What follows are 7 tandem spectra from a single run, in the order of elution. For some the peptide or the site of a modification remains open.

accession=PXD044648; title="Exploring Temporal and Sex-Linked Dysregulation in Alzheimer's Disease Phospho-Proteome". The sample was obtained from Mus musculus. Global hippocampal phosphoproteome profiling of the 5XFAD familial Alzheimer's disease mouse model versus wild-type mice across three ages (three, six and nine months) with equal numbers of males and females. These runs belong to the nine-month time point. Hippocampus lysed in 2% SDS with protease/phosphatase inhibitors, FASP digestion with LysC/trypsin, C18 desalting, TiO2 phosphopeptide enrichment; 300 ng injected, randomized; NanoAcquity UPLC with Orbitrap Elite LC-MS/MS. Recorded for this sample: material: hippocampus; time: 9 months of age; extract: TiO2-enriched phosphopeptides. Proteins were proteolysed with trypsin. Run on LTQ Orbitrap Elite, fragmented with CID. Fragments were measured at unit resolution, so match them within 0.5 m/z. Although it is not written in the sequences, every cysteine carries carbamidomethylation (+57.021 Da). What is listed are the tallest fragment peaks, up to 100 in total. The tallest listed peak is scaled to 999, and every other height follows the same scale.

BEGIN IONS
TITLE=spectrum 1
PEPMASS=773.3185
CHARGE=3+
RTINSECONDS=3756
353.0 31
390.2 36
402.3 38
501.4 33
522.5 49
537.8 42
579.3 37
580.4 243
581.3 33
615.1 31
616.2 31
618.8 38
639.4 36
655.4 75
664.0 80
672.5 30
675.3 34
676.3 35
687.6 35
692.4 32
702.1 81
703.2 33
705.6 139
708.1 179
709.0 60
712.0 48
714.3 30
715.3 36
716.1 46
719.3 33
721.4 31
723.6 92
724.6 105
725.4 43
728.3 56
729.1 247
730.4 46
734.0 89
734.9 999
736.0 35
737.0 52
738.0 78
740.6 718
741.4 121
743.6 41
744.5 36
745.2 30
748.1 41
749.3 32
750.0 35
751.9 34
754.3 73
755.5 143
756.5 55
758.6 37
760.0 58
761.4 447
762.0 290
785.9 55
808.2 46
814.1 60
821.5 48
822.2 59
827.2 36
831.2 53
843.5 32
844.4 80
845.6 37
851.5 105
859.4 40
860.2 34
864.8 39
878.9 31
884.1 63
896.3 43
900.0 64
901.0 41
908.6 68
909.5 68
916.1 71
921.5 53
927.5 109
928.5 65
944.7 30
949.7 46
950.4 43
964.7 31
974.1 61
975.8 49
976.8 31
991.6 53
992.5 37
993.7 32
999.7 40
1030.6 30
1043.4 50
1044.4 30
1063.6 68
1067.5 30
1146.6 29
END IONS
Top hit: ETRHS[Phospho]WDS[Phospho]PAFNNDVVQR
Certainty: 0.65
Alternative assignments: ET[Phospho]RHSWDS[Phospho]PAFNNDVVQR, probability 0.30
Localization is not certain.
Peak labels, taking the likeliest candidate: y3 = 402.3, y4 = 501.4, y10²⁺ or b8²⁺ = 580.4, b11-H2O²⁺ or b11-NH3²⁺ = 729.1, parent-H3PO4³⁺ = 740.6, y7 = 844.4, y7 M+1 = 845.6

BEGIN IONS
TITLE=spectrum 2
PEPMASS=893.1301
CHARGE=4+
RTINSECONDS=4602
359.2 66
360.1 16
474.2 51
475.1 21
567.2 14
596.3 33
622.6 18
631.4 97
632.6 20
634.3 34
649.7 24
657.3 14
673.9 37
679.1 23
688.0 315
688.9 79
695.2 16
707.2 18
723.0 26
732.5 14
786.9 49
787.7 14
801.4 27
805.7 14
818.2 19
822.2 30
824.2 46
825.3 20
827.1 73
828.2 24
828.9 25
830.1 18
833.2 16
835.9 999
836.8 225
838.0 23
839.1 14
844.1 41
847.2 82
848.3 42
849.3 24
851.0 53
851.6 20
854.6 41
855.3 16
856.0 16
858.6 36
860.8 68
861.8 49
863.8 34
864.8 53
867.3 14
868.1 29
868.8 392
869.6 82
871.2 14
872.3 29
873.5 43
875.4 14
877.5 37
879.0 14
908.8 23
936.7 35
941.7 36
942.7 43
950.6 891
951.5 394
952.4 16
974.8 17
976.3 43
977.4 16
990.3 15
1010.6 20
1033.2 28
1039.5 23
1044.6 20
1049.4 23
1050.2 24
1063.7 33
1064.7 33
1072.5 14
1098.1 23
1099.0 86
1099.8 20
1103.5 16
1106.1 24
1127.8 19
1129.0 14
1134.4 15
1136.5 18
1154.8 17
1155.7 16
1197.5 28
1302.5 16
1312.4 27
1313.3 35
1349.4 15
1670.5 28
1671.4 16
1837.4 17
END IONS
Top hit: MLPHAPGVQMQAIPEDAIPEES[Phospho]GDEDEEDPDK
Certainty: 0.90
Alternative assignments: none
Bonds covered: 8 of 31; Residues whose order the peaks leave open: M1-A12, P14-D16, A17-I18, P19-E20, E21-E25, D26-E28, P30-K32
Peak labels: y3 = 359.2, y3 M+1 = 360.1, y4 = 474.2, y4 M+1 = 475.1, b12²⁺ = 631.4, y12-H3PO4²⁺ = 673.9, b13²⁺ = 688.0, y14-H3PO4²⁺ = 786.9, y14²⁺ = 835.9, y7 = 847.2, y7 M+1 = 848.3, b16²⁺ = 858.6, parent-H3PO4⁴⁺ = 868.8, b18²⁺ = 950.6, y19-H3PO4²⁺ = 1049.4, b20²⁺ = 1063.7, y20-H3PO4²⁺ = 1106.1, b25-H3PO4²⁺ = 1313.3, y14 = 1670.5, y14 M+1 = 1671.4

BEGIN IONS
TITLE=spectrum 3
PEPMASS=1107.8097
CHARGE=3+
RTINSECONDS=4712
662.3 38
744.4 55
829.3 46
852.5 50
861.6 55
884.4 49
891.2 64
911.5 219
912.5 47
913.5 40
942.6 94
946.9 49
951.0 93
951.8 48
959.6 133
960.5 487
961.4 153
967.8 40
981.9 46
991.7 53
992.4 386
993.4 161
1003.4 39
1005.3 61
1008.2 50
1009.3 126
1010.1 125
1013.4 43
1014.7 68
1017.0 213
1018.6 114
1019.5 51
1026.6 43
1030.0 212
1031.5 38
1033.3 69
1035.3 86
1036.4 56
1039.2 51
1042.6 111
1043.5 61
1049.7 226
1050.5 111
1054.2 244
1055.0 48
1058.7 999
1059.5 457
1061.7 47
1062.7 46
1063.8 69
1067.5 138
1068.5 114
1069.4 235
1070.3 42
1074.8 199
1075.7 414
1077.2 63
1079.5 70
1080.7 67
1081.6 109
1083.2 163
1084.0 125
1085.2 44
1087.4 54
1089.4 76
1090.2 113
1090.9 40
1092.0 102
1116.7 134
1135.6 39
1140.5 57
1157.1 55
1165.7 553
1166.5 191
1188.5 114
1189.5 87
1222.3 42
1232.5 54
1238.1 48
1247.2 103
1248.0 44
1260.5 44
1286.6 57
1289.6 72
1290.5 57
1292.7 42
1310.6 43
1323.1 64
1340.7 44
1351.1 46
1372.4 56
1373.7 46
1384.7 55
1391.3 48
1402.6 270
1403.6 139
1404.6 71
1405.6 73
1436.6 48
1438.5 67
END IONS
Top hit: HFTEQWYPVTLPTGSGGS[Phospho]GGM[Oxidation]GSGGGGGSGGGSGGK
Certainty: 0.40
Alternative assignments: HFTEQWYPVTLPTGS[Phospho]GGSGGM[Oxidation]GSGGGGGSGGGSGGK, probability 0.30; HFTEQWYPVTLPT[Phospho]GSGGSGGM[Oxidation]GSGGGGGSGGGSGGK, probability 0.10; HFTEQWYPVTLPTGSGGSGGM[Oxidation]GS[Phospho]GGGGGSGGGSGGK, probability 0.10
Localization is not certain.
Peak labels, taking the likeliest candidate: b6 = 829.3, y25²⁺ = 960.5, b7 = 992.4, b7 M+1 = 993.4, y26²⁺ = 1017.0, y15 = 1035.3, y15 M+1 = 1036.4, y27-H2O²⁺ = 1058.7, y27²⁺ = 1067.5, b8 = 1089.4, y29-H3PO4²⁺ or y28²⁺ = 1116.7, y29²⁺ = 1165.7, b9 = 1188.5, b9 M+1 = 1189.5, y30²⁺ = 1247.2, b10 = 1289.6, b10 M+1 = 1290.5, b11 = 1402.6, b11 M+1 = 1403.6

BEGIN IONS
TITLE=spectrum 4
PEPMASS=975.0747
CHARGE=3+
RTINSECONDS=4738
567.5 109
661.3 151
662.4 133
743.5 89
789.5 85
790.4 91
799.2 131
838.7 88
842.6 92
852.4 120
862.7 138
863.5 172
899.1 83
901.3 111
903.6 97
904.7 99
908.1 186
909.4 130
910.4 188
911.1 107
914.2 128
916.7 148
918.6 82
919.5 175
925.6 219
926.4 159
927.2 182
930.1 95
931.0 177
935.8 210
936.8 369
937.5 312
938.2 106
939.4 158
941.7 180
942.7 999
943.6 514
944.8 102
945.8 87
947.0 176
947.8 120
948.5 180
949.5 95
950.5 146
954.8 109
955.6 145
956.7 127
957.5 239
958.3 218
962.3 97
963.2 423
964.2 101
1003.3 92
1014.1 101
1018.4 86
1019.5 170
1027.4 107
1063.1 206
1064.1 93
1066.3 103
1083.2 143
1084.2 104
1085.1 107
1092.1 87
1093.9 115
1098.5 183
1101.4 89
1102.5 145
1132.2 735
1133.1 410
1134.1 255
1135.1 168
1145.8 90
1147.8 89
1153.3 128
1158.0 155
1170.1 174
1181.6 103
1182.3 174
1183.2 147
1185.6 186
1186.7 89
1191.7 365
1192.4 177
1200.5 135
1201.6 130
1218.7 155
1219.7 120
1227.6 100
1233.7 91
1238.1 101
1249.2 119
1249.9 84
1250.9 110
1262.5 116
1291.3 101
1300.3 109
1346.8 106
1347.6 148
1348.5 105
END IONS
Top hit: [Acetyl]-AASAAATAAASAATAAS[Phospho]AASGS[Phospho]PGSGEGSAGGEK
Certainty: 0.20
Alternative assignments: [Acetyl]-AASAAATAAASAATAASAAS[Phospho]GS[Phospho]PGSGEGSAGGEK, probability 0.10; [Acetyl]-AASAAATAAASAATAASAASGS[Phospho]PGSGEGS[Phospho]AGGEK, probability 0.10; [Acetyl]-AASAAATAAASAATAASAASGS[Phospho]PGS[Phospho]GEGSAGGEK, probability 0.10
Localization is not certain.
Peak labels, taking the likeliest candidate: y17²⁺ = 743.5, b22-H2O²⁺ = 937.5, parent-H3PO4³⁺ = 942.7, y21²⁺ = 948.5, b12 = 957.5, y23²⁺ = 1019.5, y24²⁺ = 1063.1, y25²⁺ = 1098.5, b15 = 1200.5, b30-H3PO4²⁺ = 1218.7

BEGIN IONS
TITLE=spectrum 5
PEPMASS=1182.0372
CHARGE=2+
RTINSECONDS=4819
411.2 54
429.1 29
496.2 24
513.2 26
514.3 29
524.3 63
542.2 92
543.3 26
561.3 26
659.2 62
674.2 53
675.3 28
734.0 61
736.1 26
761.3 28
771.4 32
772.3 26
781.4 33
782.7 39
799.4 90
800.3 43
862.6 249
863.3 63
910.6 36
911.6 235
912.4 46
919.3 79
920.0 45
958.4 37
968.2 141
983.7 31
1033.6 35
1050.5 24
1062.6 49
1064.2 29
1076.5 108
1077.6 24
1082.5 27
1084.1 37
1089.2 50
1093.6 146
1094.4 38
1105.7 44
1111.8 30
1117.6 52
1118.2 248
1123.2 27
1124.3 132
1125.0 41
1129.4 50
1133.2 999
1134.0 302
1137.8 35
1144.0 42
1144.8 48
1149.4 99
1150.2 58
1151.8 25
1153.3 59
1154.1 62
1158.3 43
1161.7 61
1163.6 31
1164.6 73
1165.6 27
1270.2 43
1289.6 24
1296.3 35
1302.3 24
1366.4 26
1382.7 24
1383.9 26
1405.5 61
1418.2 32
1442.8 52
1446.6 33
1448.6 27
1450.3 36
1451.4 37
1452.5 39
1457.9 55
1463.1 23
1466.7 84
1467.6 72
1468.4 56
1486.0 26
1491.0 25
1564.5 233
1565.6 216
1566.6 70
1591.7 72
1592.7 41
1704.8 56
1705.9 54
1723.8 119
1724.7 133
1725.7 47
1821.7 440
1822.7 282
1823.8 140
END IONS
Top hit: LSVEIPCPPPVSEADLS[Phospho]TDEK
Certainty: 0.65
Alternative assignments: LSVEIPCPPPVSEADLST[Phospho]DEK, probability 0.35
Localization is not certain.
Peak labels, taking the likeliest candidate: b4-H2O = 411.2, b4 = 429.1, a5 = 514.3, b5-H2O = 524.3, b5 = 542.2, b5 M+1 = 543.3, y5-H3PO4 = 561.3, y5 = 659.2, y6-H3PO4 = 674.2, y6-H3PO4 M+1 = 675.3, a7 = 771.4, b7 = 799.4, b7 M+1 = 800.3, y16-H3PO4²⁺ or y15²⁺ = 862.6, y16²⁺ = 911.6, y8 = 958.4, y17²⁺ = 968.2, y10-H3PO4 or y20-H3PO4²⁺ = 1076.5, parent-H3PO4²⁺ = 1133.2, y14-H3PO4 = 1466.7, y14 = 1564.5, y14 M+1 = 1565.6, b15 = 1591.7, b15 M+1 = 1592.7, b16 = 1704.8, b16 M+1 = 1705.9, y16-H3PO4 = 1723.8, y16 = 1821.7, y16 M+1 = 1822.7

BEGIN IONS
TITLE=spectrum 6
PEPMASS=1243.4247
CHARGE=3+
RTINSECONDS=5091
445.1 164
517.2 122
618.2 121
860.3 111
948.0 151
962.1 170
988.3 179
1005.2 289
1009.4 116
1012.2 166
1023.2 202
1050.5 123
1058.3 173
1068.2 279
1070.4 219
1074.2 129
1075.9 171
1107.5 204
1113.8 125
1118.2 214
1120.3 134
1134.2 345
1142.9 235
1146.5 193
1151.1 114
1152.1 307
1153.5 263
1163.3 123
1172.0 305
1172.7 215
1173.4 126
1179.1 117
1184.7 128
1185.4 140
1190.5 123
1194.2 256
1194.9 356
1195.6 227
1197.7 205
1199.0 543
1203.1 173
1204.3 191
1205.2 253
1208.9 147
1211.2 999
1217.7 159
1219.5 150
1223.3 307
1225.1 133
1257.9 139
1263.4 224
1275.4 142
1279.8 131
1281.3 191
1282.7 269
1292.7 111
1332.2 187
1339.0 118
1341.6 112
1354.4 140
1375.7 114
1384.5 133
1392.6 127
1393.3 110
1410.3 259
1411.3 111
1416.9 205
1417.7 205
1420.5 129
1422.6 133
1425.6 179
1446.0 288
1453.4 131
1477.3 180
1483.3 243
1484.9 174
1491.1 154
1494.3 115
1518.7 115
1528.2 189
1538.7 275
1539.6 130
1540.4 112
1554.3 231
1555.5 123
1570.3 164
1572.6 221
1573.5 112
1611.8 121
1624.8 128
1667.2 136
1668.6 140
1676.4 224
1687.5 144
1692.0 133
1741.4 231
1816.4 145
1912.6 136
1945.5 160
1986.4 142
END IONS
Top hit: VYS[Phospho]LPDGTFS[Phospho]SEEDEEDEEEEEEEEEEEET
Certainty: 0.25
Alternative assignments: VYS[Phospho]LPDGTFSS[Phospho]EEDEEDEEEEEEEEEEEET, probability 0.15; VYSLPDGTFS[Phospho]S[Phospho]EEDEEDEEEEEEEEEEEET, probability 0.15; VYSLPDGT[Phospho]FS[Phospho]SEEDEEDEEEEEEEEEEEET, probability 0.10
Localization is not certain.
Peak labels, taking the likeliest candidate: b4-H3PO4 = 445.1, y8-H2O = 1005.2, y8 = 1023.2, y9-H2O or y18-H2O²⁺ = 1134.2, y9 = 1152.1, parent-H3PO4³⁺ = 1211.2, y10-H2O = 1263.4, y10 = 1281.3, y11 = 1410.3, y11 M+1 = 1411.3, b13-H2O = 1554.3, b13 = 1572.6, b13 M+1 = 1573.5, y13 = 1668.6, b14 = 1687.5, b15 = 1816.4, y15 = 1912.6, b16 = 1945.5

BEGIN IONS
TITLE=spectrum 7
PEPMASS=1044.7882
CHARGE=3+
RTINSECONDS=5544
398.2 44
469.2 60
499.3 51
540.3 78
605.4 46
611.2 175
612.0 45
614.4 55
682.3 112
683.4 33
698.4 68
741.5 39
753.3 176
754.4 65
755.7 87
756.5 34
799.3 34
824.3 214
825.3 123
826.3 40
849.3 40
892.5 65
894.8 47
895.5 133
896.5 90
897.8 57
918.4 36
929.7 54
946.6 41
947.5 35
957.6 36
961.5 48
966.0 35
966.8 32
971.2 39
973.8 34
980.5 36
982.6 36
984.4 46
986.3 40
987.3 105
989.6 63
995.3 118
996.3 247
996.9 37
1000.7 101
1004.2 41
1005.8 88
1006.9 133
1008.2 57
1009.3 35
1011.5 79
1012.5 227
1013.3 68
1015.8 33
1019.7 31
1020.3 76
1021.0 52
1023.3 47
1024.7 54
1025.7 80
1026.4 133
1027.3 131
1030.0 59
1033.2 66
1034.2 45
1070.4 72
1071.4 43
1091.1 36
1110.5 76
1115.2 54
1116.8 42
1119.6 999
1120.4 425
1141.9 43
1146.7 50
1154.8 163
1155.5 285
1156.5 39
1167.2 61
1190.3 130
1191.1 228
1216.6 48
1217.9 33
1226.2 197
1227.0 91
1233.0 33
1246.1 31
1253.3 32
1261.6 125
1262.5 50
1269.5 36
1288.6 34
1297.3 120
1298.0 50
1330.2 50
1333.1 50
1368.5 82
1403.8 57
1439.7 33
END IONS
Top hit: [Acetyl]-AAAAAAAAAAAAGDS[Phospho]DSWDADTFSMEDPVRK
Certainty: 0.80
Alternative assignments: [Acetyl]-AAAAAAAAAAAAGDSDS[Phospho]WDADTFSMEDPVRK, probability 0.10
Localization is not certain.
Peak labels, taking the likeliest candidate: b5 = 398.2, b6 = 469.2, y4 = 499.3, b7 = 540.3, b8 = 611.2, b8 M+1 = 612.0, b9 = 682.3, b9 M+1 = 683.4, b10 = 753.3, b10 M+1 = 754.4, y13²⁺ = 755.7, b11 = 824.3, b11 M+1 = 825.3, y15²⁺ = 892.5, b12 = 895.5, b12 M+1 = 896.5, y8 = 961.5, y17-H3PO4²⁺ = 984.4, y19-H3PO4²⁺ = 1070.4, y19²⁺ = 1119.6, y20²⁺ = 1154.8, y21²⁺ = 1190.3, y22²⁺ = 1226.2, y23²⁺ = 1261.6, y24²⁺ = 1297.3, y26²⁺ = 1368.5